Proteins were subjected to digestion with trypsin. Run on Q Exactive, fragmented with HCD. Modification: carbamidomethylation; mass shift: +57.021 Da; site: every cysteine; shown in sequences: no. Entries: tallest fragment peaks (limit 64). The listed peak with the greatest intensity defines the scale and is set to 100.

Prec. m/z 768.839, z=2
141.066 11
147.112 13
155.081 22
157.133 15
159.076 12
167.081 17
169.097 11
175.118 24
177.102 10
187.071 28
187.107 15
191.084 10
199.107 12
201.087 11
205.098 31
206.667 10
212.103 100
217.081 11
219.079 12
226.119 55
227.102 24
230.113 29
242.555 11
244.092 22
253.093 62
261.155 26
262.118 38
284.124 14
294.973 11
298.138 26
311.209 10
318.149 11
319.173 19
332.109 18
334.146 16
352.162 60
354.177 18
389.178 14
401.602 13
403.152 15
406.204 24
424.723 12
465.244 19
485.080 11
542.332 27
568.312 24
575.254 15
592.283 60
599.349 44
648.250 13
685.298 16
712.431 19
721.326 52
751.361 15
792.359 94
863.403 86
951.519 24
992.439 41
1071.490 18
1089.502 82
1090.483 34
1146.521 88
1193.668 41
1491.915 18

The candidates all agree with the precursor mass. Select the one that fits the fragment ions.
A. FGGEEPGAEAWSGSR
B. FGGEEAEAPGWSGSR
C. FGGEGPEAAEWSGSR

Choice C, FGGEGPEAAEWSGSR.

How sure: 0.99
Annotation: y_1 (175.118), y_3 (319.173), y_4 (406.204), y_5 (592.283), y_6 (721.326), y_7 (792.359), y_8 (863.403), y_9 (992.439), y_10 (1089.502), y_11 (1146.521), b_2 (205.098), b_3 (262.118), y_4-NH3 (389.178), y_5-NH3 (575.254), y_10-H2O (1071.490), a_2 (177.102), internal GGE (244.092), internal EGP (284.124), internal PEA (298.138)